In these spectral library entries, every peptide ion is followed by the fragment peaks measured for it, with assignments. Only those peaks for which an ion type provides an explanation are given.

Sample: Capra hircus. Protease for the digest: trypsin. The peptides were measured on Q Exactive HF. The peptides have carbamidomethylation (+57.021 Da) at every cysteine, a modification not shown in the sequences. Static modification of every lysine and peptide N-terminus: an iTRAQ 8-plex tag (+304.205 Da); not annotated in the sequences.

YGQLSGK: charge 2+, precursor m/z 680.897
mz 101.0710 ab 10 ion imm. Q
mz 136.0759 ab 11 ion imm. Y
mz 440.2749 ab 39 ion a1
mz 451.3137 ab 36 ion y1
mz 468.2720 ab 92 ion b1
mz 508.3361 ab 42 ion y2
mz 525.2943 ab 45 ion b2
mz 595.3671 ab 49 ion y3
mz 625.3582 ab 30 ion a3
mz 653.3520 ab 100 ion b3
mz 708.4527 ab 30 ion y4
mz 738.4442 ab 14 ion a4
mz 766.4328 ab 32 ion b4
mz 819.4790 ab 7 ion y5-NH3
mz 835.4575 ab 9 ion b5-H2O
mz 853.4709 ab 11 ion b5
mz 893.5343 ab 37 ion y6
mz 910.4951 ab 10 ion b6
Assignment confidence: 0.90

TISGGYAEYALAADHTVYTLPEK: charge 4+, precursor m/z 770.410
mz 102.0549 ab 9 ion imm. E
mz 110.0712 ab 32 ion imm. H
mz 136.0757 ab 100 ion imm. Y
mz 199.1077 ab 14 ion int PE-CO
mz 201.0862 ab 7 ion int AE
mz 227.1027 ab 8 ion int PE
mz 239.1136 ab 5 ion int HT
mz 305.2095 ab 10 ion whole tag
mz 339.2084 ab 43 ion y3 2+
mz 406.2574 ab 14 ion b1
mz 451.3145 ab 41 ion y1
mz 501.3296 ab 4 ion b2-H2O
mz 519.3412 ab 13 ion b2
mz 562.3465 ab 7 ion y2-H2O
mz 580.3583 ab 23 ion y2
mz 606.3748 ab 6 ion b3
mz 663.3964 ab 4 ion b4
mz 677.4100 ab 75 ion y3
mz 720.4165 ab 30 ion b5
mz 855.4824 ab 6 ion a6
mz 883.4790 ab 27 ion b6
mz 912.9559 ab 9 ion b15 2+
mz 963.4783 ab 12 ion b16 2+
mz 1004.0010 ab 8 ion b17-H2O 2+
mz 1055.5608 ab 6 ion a8
mz 1083.5601 ab 40 ion b8
mz 1136.0638 ab 7 ion b19-H2O 2+
mz 1246.6178 ab 8 ion b9
mz 1317.6460 ab 11 ion b10
mz 1430.7395 ab 5 ion b11
mz 1501.7711 ab 4 ion b12
mz 1687.8474 ab 7 ion b14
Assignment confidence: 0.99

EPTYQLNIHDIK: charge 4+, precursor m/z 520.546
mz 101.0709 ab 14 ion imm. Q
mz 102.0551 ab 16 ion imm. E
mz 110.0713 ab 67 ion imm. H
mz 136.0758 ab 100 ion imm. Y
mz 171.1125 ab 17 ion int PT-CO
mz 181.0964 ab 16 ion int PT-H2O
mz 199.1083 ab 8 ion int PT
mz 200.1393 ab 5 ion int LN-CO
mz 228.1341 ab 11 ion int LN
mz 253.0933 ab 14 ion int HD
mz 292.1296 ab 14 ion int YQ
mz 305.2089 ab 17 ion whole tag
mz 406.2600 ab 9 ion a1
mz 408.7454 ab 20 ion y4 2+
mz 434.2516 ab 96 ion b1
mz 451.3150 ab 35 ion y1
mz 564.3987 ab 23 ion y2
mz 614.3433 ab 17 ion b3-H2O
mz 679.4231 ab 21 ion y3
mz 816.4841 ab 20 ion y4
Assignment confidence: 0.99